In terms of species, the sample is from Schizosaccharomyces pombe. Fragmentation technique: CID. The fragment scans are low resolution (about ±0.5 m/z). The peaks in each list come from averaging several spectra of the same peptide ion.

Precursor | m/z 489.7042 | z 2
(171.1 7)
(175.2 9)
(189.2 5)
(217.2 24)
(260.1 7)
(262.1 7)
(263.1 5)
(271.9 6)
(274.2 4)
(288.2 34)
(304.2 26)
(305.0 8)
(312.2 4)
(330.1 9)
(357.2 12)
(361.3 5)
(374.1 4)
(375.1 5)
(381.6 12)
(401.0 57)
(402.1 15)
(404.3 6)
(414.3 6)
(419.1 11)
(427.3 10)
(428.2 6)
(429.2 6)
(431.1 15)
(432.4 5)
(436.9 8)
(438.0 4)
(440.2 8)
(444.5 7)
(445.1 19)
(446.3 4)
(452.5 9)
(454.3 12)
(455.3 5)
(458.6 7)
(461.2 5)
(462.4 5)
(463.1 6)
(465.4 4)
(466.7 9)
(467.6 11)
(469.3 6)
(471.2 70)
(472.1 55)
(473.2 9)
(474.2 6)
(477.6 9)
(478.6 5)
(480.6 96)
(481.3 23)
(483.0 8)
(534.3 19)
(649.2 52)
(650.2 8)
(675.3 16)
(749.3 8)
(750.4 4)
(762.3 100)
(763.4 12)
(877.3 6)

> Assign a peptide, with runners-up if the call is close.
TDLDDDER
ID confidence: high, 99%
Could also be: none in contention

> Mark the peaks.
175.2 is y1; 189.2 is a2; 217.2 is b2; 304.2 is y2; 312.2 is b3-H2O; 330.1 is b3; 419.1 is y3; 427.3 is b4-H2O; 445.1 is b4; 446.3 is b4 isotope; 480.6 is precursor-H2O++; 534.3 is y4; 649.2 is y5; 650.2 is y5 isotope; 675.3 is b6; 762.3 is y6; 763.4 is y6 isotope; 877.3 is y7

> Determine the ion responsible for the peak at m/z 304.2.
The m/z 304.2 peak is y2, meaning the last 2 residues (ER), charge 1+.